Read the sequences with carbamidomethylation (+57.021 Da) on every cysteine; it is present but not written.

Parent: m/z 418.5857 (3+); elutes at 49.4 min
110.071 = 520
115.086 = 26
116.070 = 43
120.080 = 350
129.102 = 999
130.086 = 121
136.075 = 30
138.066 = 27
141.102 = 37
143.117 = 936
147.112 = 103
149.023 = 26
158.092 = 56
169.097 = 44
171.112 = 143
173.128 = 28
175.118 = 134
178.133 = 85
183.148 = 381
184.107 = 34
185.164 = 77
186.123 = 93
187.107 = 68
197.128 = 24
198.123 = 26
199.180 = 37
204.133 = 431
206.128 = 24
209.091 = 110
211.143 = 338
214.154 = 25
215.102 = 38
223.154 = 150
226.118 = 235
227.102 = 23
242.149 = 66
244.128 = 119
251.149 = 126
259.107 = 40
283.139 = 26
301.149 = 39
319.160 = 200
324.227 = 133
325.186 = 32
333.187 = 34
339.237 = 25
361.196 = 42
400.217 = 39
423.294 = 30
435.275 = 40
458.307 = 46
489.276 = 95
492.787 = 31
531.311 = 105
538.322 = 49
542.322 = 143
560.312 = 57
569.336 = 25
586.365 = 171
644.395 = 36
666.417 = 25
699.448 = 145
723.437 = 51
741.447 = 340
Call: GLVDKPIIVDGK (0.99)
Modified residues: none
Calculated monoisotopic mass: 1252.7391 Da
Matched intensity: 51%
Bond coverage: 9 of 11
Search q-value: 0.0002
From protein: Large ribosomal subunit protein uL13 (Bma-rpl-16, A0A4E9EZ41)
Taxon: Brugia malayi
Precursor neutral mass: 1252.735 Da
Peak annotations: 129.102 is y1-H2O | 130.086 is y1-NH3 | 143.117 is a2 | 147.112 is y1 | 171.112 is b2 | 186.123 is y2-H2O | 187.107 is y2-NH3 | 204.133 is y2 | 301.149 is y3-H2O | 319.160 is y3 | 324.227 is int(PII) | 339.237 is int(KPI) | 400.217 is y4-H2O | 423.294 is int(PIIV) | 435.275 is y8(2+) | 492.787 is y9(2+) | 531.311 is y5 | 538.322 is int(PIIVD) | 542.322 is y10(2+) | 644.395 is y6 | 723.437 is b7 | 741.447 is y7

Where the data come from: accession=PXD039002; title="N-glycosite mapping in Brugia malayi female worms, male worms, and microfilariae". Sample origin: Brugia malayi. Experimental condition: material: microfilariae; time: microfilariae; treatment: PNGase F deglycosylation in 18O water; extract: total tryptic peptides (no enrichment). Proteins were proteolysed with trypsin. Recorded with HCD fragmentation (instrument: Q Exactive).